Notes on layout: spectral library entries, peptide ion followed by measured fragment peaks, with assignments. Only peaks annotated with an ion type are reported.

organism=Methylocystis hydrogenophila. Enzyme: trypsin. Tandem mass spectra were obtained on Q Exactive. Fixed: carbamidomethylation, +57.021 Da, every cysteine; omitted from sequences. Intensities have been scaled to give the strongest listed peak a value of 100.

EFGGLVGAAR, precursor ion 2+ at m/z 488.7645
72.0815 <35> Imm-V
84.0450 <4> Imm-E-H2O
86.0971 <100> Imm-L/I
102.0557 <5> a1+
120.0811 <41> Imm-F
175.1192 <13> y1+
228.1349 <6> GGL internal
246.1564 <4> y2+
249.1234 <27> a2+
259.1075 <11> b2-H2O+
316.1290 <11> b3-H2O+
373.1501 <21> b4-H2O+
374.2147 <53> y4+
473.2835 <42> y5+
486.2352 <6> b5-H2O+
586.3691 <6> y6+
643.3914 <7> y7+
700.4102 <35> y8+
Match confidence: firm, 99%

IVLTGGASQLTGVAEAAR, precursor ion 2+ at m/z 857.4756
175.1191 <24> y1+
185.1651 <67> a2+
187.1444 <9> LT-CO internal
197.1288 <8> LT-H2O internal
213.1599 <100> b2+
215.1396 <21> LT internal
216.0984 <15> SQ internal
246.1560 <10> y2+
287.1361 <13> ASQ internal
314.2080 <8> VLT internal
317.1940 <19> y3+
326.2443 <21> b3+
329.1819 <8> SQL internal
400.2187 <8> ASQL internal
427.2925 <12> b4+
446.2358 <10> y4+
517.2732 <43> y5+
606.8198 <6> y13-H2O++
607.3115 <4> y13-NH3++
612.3699 <4> b7+
616.3427 <10> y6+
673.3640 <47> y7+
685.8500 <6> y15-H2O++
694.8632 <8> y15++
742.3971 <7> y16-H2O++
751.3999 <8> y16++
774.4106 <76> y8+
827.4599 <9> b9+
887.4948 <56> y9+
940.5418 <4> b10+
1015.5551 <34> y10+
1102.5868 <67> y11+
1173.6301 <23> y12+
1212.6334 <6> y13-H2O+
1213.6213 <11> y13-NH3+
1230.6409 <45> y13+
1287.6672 <94> y14+
1388.7203 <61> y15+
1501.7968 <27> y16+
Match confidence: firm, 99%

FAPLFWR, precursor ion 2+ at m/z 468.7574
70.0658 <100> Imm-P
86.0971 <32> Imm-L/I
120.0809 <100> Imm-F
158.0920 <3> y1-NH3+
175.1187 <16> y1+
183.1492 <58> PL-CO internal
191.1178 <65> a2+
211.1442 <22> PL internal
219.1128 <22> b2+
358.2119 <3> PLF internal
359.7052 <88> y5++
361.1971 <10> y2+
508.2666 <70> y3+
621.3492 <43> y4+
718.4022 <78> y5+
Match confidence: firm, 99%

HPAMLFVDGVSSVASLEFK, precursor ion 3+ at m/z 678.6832
141.1022 <11> PA-CO internal
147.1126 <10> y1+
169.0971 <17> PA internal
171.1131 <8> VA internal
201.1243 <8> SL internal
215.1028 <13> VD internal
226.1178 <14> GVS-H2O internal
235.1198 <18> b2+
243.1341 <5> LE internal
244.1288 <5> GVS internal
272.1251 <10> VDG internal
294.1810 <23> y2+
398.7127 <11> b7++
405.2141 <10> y3-H2O+
423.2246 <10> y3+
437.1964 <4> b4+
456.2257 <5> b8++
484.7372 <8> b9++
536.3065 <11> y4+
550.2826 <30> b5+
560.2911 <8> PAMLF internal
623.3404 <30> y5+
669.3494 <5> y13++
694.3774 <73> y6+
697.3485 <72> b6+
793.4456 <26> y7+
796.4161 <21> b7+
880.4780 <36> y8+
893.4294 <11> b8-H2O+
911.4399 <14> b8+
940.4738 <4> y18-NH3++
950.4587 <10> b9-H2O+
967.5109 <74> y9+
968.4736 <100> b9+
1067.5422 <17> b10+
1123.5990 <4> y11+
1223.5912 <8> b12-H2O+
1238.6248 <11> y12+
Match confidence: firm, 99%